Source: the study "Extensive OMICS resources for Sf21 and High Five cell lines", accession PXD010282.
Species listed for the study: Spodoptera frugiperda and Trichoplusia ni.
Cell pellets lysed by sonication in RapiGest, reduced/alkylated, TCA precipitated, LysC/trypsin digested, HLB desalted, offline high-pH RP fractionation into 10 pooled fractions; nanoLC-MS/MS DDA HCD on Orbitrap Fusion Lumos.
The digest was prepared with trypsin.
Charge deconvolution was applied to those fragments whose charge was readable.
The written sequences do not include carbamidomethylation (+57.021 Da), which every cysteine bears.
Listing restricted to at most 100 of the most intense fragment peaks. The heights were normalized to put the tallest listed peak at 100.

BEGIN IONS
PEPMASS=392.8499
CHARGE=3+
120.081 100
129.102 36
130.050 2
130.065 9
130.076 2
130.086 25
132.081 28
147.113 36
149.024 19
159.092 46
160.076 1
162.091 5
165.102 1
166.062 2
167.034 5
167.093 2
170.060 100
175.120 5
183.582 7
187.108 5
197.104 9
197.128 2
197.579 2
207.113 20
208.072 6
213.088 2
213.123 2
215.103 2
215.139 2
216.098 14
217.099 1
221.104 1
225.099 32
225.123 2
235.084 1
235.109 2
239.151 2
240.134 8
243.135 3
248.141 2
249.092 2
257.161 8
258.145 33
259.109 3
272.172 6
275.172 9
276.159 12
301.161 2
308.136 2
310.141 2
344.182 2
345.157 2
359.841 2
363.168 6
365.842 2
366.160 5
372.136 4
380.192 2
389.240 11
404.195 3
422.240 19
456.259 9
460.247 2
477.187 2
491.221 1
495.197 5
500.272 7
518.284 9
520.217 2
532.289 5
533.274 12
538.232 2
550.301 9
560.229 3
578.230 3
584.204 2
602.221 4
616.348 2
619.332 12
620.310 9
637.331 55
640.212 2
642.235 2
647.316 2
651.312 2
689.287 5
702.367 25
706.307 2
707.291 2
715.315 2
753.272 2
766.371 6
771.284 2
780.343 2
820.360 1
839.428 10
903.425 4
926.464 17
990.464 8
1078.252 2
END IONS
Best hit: WSHM[Oxidation]TELEK
Match confidence: almost certain, 99%
Molecular formula: C51H77N13O17S
Calculated mass: 1175.5281 Da
Mass error: -0.2 ppm
Bond coverage: 8 of 8
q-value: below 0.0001
Measured neutral mass: 1175.528 Da
Residues the ladder does not order: none
Assigned peaks:
129.10	y1-H2O
130.07	y2-NH3²⁺
130.09	y1-NH3
147.11	y1
159.09	imm W
258.15	y2-H2O
276.16	y2
301.16	y5-H2O²⁺
344.18	TEL internal
372.14	SHM[Oxidation] internal
389.24	y3
491.22	M[Oxidation]TEL internal
500.27	y4-H2O
518.28	y4
619.33	y5
702.37	y6-CH4SO
766.37	y6
839.43	y7-CH4SO
903.43	y7
926.46	y8-CH4SO
990.46	y8